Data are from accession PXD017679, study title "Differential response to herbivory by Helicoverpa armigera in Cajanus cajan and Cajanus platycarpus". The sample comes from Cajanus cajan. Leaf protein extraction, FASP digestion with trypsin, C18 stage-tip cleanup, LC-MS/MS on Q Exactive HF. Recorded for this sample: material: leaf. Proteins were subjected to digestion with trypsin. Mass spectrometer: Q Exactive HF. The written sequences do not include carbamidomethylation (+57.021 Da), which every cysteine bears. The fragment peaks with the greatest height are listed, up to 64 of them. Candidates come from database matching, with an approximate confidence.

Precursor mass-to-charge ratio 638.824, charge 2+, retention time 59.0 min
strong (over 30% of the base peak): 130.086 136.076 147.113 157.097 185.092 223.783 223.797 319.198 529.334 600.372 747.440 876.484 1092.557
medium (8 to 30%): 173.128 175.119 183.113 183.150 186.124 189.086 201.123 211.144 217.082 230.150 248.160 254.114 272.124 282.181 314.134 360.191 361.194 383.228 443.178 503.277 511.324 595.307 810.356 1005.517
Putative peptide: SPSEEFAPLATK [0.99]
PTMs: none; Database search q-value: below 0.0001; Residues the ladder does not order: P8-L9
Fragment ions: y1 (147.113); y2 (248.160); y3 (319.198); y5 (529.334); y6 (600.372); y7 (747.440); y8 (876.484); y9 (1005.517); y10 (1092.557); y11^2+ (595.307); b2 (185.092); b3 (272.124); y1-NH3 (130.086); y2-H2O (230.150); y5-H2O (511.324); b3-H2O (254.114); a2 (157.097); int(PL-CO) (183.150); int(SE-CO) (189.086); int(PL) (211.144); int(SE) (217.082); int(APL) (282.181); int(PSE) (314.134); int(PLAT) (383.228); int(PSEE) (443.178)